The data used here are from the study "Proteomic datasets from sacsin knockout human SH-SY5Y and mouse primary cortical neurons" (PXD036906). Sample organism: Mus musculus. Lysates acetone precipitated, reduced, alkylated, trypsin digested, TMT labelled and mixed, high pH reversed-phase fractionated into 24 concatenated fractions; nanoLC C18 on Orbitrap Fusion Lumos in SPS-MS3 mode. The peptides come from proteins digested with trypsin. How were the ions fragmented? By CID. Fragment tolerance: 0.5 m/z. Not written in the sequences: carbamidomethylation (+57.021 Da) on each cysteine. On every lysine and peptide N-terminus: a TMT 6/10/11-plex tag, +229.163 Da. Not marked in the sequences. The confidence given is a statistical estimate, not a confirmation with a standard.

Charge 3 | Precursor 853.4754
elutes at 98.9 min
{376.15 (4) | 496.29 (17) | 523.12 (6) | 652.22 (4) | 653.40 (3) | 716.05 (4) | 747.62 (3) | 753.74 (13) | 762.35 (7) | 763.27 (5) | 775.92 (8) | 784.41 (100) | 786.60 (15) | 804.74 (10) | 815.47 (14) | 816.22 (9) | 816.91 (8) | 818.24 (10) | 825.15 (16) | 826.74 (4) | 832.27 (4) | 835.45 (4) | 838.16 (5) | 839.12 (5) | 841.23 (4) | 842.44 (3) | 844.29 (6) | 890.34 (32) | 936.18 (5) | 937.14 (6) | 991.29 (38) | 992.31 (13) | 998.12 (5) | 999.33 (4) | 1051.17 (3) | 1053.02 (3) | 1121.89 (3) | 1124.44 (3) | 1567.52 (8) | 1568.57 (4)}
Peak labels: [(376.15, "y1"), (991.29, "y6"), (496.29, "y6^2"), (1567.52, "b12"), (784.41, "b12^2"), (775.92, "b12-NH3^2 or b12-H2O^2"), (992.31, "y6 iso1"), (1568.57, "b12 iso1")]
Leading candidate: VIVQVEDINDNVPELEFK
Confidence: about even
Measured neutral mass: 2557.404 Da